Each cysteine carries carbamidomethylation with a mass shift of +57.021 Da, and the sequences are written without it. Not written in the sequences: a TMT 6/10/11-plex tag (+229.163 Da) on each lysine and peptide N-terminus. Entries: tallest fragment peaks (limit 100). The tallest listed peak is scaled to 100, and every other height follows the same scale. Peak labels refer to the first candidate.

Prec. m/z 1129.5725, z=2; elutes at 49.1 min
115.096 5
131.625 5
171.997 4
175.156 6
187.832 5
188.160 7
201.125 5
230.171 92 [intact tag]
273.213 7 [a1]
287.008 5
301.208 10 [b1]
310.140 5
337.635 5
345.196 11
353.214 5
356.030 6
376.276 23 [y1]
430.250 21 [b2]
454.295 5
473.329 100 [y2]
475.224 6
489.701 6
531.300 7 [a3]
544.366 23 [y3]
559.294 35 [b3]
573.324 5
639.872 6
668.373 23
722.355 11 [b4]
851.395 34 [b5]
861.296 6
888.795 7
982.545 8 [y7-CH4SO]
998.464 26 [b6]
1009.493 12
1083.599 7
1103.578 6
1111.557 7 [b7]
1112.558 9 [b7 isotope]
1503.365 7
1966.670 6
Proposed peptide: AEEYEFLTPM(ox)EEAPK 0.99
Modifications: oxidation on M10
Elemental formula: C96[13C]8H158N18[15N]2O33S
Precursor mass error: +3.3 ppm
Matched intensity: 70%
Backbone bonds with an ion: 10 of 14
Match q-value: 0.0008
Species: Mus musculus
Order taken from the database: T8-E12

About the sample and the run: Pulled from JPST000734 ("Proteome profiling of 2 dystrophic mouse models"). Sample: Mus musculus. The peptides result from digestion with trypsin. Mass spectrometer Q Exactive, fragmentation HCD.